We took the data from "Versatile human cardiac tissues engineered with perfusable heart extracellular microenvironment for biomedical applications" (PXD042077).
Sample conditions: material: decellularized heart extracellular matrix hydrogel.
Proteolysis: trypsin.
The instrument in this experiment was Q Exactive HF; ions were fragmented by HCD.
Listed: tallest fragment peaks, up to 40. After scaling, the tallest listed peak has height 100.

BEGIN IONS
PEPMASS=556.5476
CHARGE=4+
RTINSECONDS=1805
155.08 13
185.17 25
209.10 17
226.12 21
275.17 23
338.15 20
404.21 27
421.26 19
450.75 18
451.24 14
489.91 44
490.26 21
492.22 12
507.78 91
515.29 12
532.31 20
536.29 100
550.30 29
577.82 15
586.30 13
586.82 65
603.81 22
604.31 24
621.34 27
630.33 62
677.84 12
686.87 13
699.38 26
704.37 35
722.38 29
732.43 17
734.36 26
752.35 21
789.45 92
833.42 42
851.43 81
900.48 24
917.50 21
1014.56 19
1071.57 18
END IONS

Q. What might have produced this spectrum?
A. VLAHEATELSTGPQGSLKEGAK
Confidence: very high, 99%
Other contenders: nothing close

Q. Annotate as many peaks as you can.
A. 155.08 internal GP; 185.17 a2; 209.10 internal AH; 226.12 internal PQ; 275.17 y3; 338.15 internal AHE; 404.21 y4; 421.26 b4; 450.75 y9-NH3^2+; 507.78 y10^2+; 515.29 y5-NH3; 532.31 y5; 536.29 y11^2+; 550.30 b5; 577.82 y12-H2O^2+; 586.82 y12^2+; 621.34 b6; 630.33 y13^2+; 686.87 y14^2+; 704.37 b7-H2O; 722.38 b7; 732.43 y7; 789.45 y8; 833.42 b8-H2O; 851.43 b8; 900.48 y9-NH3; 917.50 y9; 1014.56 y10; 1071.57 y11